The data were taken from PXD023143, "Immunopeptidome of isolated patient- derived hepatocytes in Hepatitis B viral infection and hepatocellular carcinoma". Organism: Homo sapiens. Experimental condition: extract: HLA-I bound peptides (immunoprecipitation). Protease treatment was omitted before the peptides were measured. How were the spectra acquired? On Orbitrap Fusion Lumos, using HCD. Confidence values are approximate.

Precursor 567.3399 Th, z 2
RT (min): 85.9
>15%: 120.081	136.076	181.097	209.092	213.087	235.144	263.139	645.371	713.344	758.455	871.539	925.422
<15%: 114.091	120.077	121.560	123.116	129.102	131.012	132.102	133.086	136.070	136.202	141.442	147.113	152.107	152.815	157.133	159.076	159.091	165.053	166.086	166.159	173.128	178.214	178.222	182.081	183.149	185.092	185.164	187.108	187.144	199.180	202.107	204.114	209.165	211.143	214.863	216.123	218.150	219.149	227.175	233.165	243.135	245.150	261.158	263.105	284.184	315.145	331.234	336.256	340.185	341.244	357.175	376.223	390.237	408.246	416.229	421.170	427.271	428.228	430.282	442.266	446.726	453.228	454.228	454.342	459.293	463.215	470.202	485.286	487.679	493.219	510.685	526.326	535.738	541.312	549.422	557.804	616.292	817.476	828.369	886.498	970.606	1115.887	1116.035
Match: YVILWQLAK
Match confidence: secure, 99%
Next best: none in contention
PTMs: none
Molecular formula: C57H88N12O12
Calculated monoisotopic mass: 1132.6645 Da
Error: +0.7 ppm
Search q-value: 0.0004
Protein: Cohesin subunit SA-2 (STAG2, Q8N3U4)
Location: 739-747
Species: Homo sapiens
Precursor neutral mass: 1132.665 Da
Identified fragments: y1-H2O at 129.102; imm. Y at 136.076; y1 at 147.113; imm. W at 159.091; y2 at 218.150; a2 at 235.144; b2 at 263.139; y3 at 331.234; b3 at 376.223; internal LWQ at 428.228; y4-NH3 at 442.266; y4 at 459.293; internal ILWQ at 541.312; y5 at 645.371; y6 at 758.455; y7 at 871.539; y8 at 970.606